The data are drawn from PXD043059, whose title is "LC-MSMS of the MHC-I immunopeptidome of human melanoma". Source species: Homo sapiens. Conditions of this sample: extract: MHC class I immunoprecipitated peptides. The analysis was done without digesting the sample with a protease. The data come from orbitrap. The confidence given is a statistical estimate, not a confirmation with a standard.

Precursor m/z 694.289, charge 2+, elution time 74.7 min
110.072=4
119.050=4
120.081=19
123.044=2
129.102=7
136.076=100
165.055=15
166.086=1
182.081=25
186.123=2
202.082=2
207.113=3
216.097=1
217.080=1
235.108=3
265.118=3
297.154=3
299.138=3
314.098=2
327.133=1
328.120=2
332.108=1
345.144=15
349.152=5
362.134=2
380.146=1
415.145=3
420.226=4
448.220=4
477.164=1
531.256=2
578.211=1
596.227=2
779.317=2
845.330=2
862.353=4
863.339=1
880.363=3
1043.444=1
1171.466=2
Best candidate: FSNVTDDTYYY (very strong)
Molecular formula: C64H82N12O23
Calculated monoisotopic mass: 1386.5616 Da
Matched intensity: 79%
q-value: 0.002
Species: Homo sapiens
Precursor neutral mass: 1386.563 Da
Ions assigned:
* 182.081 = y1
* 345.144 = y2
* 235.108 = b2
* 349.152 = b3
* 448.220 = b4
* 779.317 = b7
* 880.363 = b8
* 1043.444 = b9
* 327.133 = y2-H2O
* 531.256 = b5-H2O
* 862.353 = b8-H2O
* 863.339 = b8-NH3
* 207.113 = a2
* 420.226 = a4
* 202.082 = int SN
* 217.080 = int TD
* 265.118 = int TY
* 314.098 = int TDD-H2O
* 332.108 = int TDD
* 362.134 = int DTY-H2O
* 380.146 = int DTY
* 120.081 = immonium F
* 136.076 = immonium Y